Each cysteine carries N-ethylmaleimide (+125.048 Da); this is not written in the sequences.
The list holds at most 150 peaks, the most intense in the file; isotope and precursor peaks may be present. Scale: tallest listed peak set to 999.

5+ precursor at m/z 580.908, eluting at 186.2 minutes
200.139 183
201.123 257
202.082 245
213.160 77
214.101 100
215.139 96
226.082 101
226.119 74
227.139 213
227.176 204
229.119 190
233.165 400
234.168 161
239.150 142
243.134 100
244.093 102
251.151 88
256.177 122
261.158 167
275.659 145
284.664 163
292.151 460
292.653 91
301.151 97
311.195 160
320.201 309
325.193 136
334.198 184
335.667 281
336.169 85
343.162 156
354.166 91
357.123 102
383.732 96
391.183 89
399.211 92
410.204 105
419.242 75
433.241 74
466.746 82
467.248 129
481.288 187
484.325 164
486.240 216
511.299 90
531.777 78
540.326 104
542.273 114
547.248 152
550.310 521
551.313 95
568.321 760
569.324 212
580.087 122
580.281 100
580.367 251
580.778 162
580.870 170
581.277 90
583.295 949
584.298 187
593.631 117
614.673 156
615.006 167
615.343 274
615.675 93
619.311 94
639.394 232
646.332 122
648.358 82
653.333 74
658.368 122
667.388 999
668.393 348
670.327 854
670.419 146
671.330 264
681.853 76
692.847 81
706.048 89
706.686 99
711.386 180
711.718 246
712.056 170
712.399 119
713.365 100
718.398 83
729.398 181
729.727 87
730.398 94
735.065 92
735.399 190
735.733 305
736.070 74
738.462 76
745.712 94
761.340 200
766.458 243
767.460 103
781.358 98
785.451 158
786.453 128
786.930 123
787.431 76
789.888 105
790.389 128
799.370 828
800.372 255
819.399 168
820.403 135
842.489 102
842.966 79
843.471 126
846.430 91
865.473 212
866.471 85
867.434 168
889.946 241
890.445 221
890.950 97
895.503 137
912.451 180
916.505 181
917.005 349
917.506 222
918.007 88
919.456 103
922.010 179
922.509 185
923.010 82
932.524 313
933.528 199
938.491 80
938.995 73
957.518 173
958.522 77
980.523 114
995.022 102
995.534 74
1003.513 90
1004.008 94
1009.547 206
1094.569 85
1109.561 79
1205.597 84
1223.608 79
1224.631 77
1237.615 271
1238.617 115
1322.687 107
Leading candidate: VRPQSVVENLSLGHFPDLLESPSSHR
Match confidence: 99%
Alternative assignments: none
PTMs: none | Neutral mass: 2899.504 Da
Annotation: 667.388 b6, 583.295 y5, 670.327 y6, 799.370 y7, 568.321 b5, 550.310 b5-H2O, 292.151 y5++, 668.393 b6 isotope, 335.667 y6++, 1237.615 y11, 671.330 y6 isotope, 201.123 int. LS, 800.372 y7 isotope, 766.458 b7, 889.946 y16++, 639.394 a6, 890.445 y16++ isotope, 486.240 y4, 569.324 b5 isotope, 1009.547 b9, 227.176 int. LL, 229.119 int. VE, 481.288 b4, 584.298 y5 isotope, 334.198 b6++, 912.451 y8, 284.664 b5++, 343.162 int. VEN, 275.659 b5-H2O++, 239.150 b2-NH3, 895.503 b8, 325.193 b6-H2O++, 790.389 y14++ isotope, 256.177 b2, 593.631 y16+++, 1238.617 y11 isotope, 789.888 y14++, 540.326 a5, 767.460 b7 isotope, 244.093 int. EN, 226.082 int. EN-H2O, 243.134 int. LE, 781.358 y7-H2O, 890.950 y16++ 2nd isotope, 383.732 b7++, 215.139 int. LE-CO, 551.313 b5-H2O isotope, 619.311 y11++, 1004.008 y18++ isotope, 399.211 y3, 292.653 y5++ isotope, 846.430 y15++, 1003.513 y18++, 391.183 y7-H2O++, 336.169 y6++ isotope, 692.847 y12++, 938.491 b17++, 738.462 a7, 226.119 int. PQ, 938.995 b17++ isotope

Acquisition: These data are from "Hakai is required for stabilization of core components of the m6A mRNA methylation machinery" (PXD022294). Sample source (organism): Drosophila melanogaster. Experimental condition: strain: S2R+; material: cells; genotype: control knockdown (lacZ dsRNA). The proteins underwent trypsin digestion. Mass spectrometer Q Exactive Plus, fragmentation HCD.